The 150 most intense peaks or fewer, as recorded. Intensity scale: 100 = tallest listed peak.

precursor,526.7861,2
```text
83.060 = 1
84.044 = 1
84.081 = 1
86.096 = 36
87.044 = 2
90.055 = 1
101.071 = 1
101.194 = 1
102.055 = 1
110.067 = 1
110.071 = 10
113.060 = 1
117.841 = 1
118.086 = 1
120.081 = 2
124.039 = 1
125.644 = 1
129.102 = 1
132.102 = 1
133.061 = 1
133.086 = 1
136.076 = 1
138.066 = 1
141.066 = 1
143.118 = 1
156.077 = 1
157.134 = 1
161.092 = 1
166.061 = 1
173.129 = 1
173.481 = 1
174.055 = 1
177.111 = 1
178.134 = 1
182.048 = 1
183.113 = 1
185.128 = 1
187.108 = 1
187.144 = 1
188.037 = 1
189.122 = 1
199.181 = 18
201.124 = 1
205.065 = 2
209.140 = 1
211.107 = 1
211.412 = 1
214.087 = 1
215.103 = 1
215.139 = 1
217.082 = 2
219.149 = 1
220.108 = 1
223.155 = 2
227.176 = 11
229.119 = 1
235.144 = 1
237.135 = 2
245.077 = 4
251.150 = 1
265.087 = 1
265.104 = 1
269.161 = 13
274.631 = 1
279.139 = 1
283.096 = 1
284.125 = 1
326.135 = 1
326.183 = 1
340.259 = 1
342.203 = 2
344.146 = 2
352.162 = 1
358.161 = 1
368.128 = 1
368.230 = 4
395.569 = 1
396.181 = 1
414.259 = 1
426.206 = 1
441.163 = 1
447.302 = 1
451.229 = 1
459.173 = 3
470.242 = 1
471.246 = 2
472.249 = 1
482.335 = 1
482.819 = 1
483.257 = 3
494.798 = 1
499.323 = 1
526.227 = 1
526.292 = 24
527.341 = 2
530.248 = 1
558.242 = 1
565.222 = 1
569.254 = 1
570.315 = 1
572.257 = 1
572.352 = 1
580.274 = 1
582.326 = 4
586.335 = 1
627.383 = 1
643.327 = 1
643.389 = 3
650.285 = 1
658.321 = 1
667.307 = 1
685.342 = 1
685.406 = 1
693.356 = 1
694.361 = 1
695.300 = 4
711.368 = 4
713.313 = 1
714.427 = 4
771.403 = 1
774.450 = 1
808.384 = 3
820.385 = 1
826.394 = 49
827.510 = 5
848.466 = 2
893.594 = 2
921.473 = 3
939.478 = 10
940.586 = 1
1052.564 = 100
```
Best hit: ILDEVDVHI [confident]
Intensity explained: 76%
Cleavages seen: 8 of 8
Protein: Vacuolar protein sorting-associated protein 52 homolog (VPS52, Q8N1B4)
Position in protein: 53-61
Protein's organism: Homo sapiens
Measured neutral mass: 1051.558 Da
Stretches of unproven order: none
Fragment matches: 132.102 = y1 +I | 269.161 = y2 +H | 368.230 = y3 +V | 483.257 = y4 +D | 582.326 = y5 +V | 711.368 = y6 +E | 826.394 = y7 +D | 939.478 = y8 +L | 470.242 = y8++ | 227.176 = b2 +IL | 342.203 = b3 +D | 471.246 = b4 +E | 570.315 = b5 +V | 685.342 = b6 +D | 921.473 = b8 +VH | 251.150 = y2-H2O | 693.356 = y6-H2O | 808.384 = y7-H2O | 199.181 = a2 | 1052.564 = p | 187.108 = VD-CO internal | 201.124 = LD-CO internal | 209.140 = VH-CO internal | 215.103 = VD internal | 217.082 = DE-CO internal | 229.119 = LD internal | 237.135 = VH internal | 245.077 = DE internal | 326.135 = DEV-H2O internal | 344.146 = DEV internal | 352.162 = DVH internal | 358.161 = LDE internal | 451.229 = VDVH internal | 459.173 = DEVD internal | 84.044 = imm E-H2O | 86.096 = imm L/I | 102.055 = imm E | 110.071 = imm H | 472.249 = b4 isotope | 694.361 = y6-H2O isotope
Probably co-isolated: LLLAAARLAAA (2+, m/z 527.34): 90.055 = y1 | 161.092 = y2 | 340.259 = b3 | 482.335 = b5 | 572.352 = y6 | 643.389 = y7 | 714.427 = y8 | 827.510 = y9 | 893.594 = b9

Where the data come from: The sample material stems from Homo sapiens. Protease digestion: not performed. Mass spectrometer used: Orbitrap Fusion.